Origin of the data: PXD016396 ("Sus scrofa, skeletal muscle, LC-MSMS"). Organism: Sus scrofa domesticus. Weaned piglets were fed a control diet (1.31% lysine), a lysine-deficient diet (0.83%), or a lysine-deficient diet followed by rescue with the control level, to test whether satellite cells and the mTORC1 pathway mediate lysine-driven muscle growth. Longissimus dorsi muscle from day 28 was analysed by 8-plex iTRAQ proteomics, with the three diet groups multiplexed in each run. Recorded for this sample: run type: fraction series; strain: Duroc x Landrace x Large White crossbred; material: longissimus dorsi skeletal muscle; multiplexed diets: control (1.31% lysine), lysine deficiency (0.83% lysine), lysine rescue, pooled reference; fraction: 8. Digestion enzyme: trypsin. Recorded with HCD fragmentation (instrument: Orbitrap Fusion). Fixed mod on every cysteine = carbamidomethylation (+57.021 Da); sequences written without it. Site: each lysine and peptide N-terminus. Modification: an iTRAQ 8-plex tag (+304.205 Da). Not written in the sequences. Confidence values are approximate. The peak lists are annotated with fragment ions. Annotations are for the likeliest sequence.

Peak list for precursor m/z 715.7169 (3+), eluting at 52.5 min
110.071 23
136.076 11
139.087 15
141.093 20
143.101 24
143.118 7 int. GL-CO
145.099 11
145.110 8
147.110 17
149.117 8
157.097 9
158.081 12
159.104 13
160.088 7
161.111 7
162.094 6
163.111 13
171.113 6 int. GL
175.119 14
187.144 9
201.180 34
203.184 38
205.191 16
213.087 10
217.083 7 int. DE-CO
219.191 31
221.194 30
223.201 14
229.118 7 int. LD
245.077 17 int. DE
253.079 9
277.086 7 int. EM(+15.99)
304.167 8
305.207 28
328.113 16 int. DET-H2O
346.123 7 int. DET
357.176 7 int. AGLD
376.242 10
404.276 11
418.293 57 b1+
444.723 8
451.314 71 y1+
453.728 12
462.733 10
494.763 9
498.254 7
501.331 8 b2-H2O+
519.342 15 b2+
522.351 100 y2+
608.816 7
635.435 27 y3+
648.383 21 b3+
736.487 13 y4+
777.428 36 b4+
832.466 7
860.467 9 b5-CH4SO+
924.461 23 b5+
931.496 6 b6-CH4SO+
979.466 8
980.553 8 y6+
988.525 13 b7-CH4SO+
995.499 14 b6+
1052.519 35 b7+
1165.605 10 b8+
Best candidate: LTEEM(+15.99)AGLDETIAK
Confidence: 99%
PTMs: oxidation on M5; Elemental formula: C78[13C]14H157N21[15N]2O32S; Monoisotopic mass: 2144.1496 Da; Precursor mass error: -9.7 ppm; Intensity explained: 51%; Backbone bonds with an ion: 12 of 13; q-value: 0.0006; Measured neutral mass: 2144.129 Da; Specificity: one end was not made by the enzyme; Stretches of unproven order: D9-E10